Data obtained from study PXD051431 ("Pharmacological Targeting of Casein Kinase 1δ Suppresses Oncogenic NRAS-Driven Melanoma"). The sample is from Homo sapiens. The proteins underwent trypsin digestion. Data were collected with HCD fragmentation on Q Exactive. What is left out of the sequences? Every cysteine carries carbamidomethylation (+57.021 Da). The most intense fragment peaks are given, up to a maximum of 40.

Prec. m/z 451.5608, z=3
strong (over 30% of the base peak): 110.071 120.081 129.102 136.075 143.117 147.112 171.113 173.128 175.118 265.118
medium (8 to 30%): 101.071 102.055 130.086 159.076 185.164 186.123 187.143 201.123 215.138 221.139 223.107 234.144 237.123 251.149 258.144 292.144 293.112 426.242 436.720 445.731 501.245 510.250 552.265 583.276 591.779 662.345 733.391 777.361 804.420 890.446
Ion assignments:
175.12 → y1
662.35 → y5
777.36 → y6
890.45 → y7
445.73 → y7++
510.25 → y8++
591.78 → y9++
171.11 → b2
436.72 → y7-H2O++
501.25 → y8-H2O++
583.28 → y9-NH3++
143.12 → a2
258.14 → internal-EK
265.12 → internal-YE-CO
293.11 → internal-YE
102.06 → E immonium
136.08 → Y immonium
Shortlist:
1. AVYELDTEKER (high)
Precursor mass error: -1.0 ppm
Share of listed intensity explained: 52%
Cleavages seen: 6 of 10
Precursor neutral mass: 1351.661 Da